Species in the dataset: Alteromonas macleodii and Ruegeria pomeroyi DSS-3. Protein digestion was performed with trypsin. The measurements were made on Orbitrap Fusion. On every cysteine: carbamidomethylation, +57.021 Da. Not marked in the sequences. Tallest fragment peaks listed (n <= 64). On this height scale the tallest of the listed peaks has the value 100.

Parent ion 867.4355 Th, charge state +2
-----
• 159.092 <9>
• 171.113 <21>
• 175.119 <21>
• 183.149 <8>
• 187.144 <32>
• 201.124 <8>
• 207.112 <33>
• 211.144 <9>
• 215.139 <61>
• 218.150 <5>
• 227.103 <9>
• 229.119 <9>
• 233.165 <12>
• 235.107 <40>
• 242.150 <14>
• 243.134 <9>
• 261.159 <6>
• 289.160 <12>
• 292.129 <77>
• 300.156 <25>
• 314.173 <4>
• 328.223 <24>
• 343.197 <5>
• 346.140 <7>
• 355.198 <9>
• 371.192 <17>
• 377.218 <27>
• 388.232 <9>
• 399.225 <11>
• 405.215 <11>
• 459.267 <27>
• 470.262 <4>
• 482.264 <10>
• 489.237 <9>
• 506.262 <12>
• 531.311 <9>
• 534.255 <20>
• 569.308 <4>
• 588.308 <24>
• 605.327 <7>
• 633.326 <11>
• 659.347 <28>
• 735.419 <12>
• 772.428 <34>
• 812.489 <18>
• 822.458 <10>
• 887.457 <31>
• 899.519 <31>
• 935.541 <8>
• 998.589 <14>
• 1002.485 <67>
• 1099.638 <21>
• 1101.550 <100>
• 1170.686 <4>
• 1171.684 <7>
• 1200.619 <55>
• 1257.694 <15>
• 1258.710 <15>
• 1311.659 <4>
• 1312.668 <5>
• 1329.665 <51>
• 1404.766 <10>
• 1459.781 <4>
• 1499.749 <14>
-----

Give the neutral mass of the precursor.
(m/z − 1.00728) × 2 = 1732.856 Da.

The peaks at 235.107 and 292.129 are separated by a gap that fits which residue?
The spacing of 57.022 matches glycine (G), whose residue mass is 57.021.

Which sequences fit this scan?
- YAGLEVVDDLAEAVNR [99%]

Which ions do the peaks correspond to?
175.12 -> y1; 289.16 -> y2; 388.23 -> y3; 459.27 -> y4; 588.31 -> y5; 659.35 -> y6; 772.43 -> y7; 887.46 -> y8; 1002.49 -> y9; 1101.55 -> y10; 1200.62 -> y11; 1329.67 -> y12; 235.11 -> b2; 292.13 -> b3; 405.22 -> b4; 534.26 -> b5; 633.33 -> b6; 1311.66 -> y12-H2O; 207.11 -> a2; 377.22 -> a4; 506.26 -> a5; 605.33 -> a6; 171.11 -> internal GL; 201.12 -> internal EV-CO; 229.12 -> internal EV; 242.15 -> internal AGL; 243.13 -> internal LE; 300.16 -> internal GLE; 314.17 -> internal VVD; 371.19 -> internal AGLE; 399.23 -> internal GLEV; 1312.67 -> y12-H2O iso1
Probably mixed in: TLLFSATVSPAIAELAK, charge 2, m/z 866.50; its peaks: 215.14 -> b2; 218.15 -> y2; 328.22 -> b3; 531.31 -> y5; 812.49 -> y8; 899.52 -> y9; 998.59 -> y10; 1099.64 -> y11; 1404.77 -> y14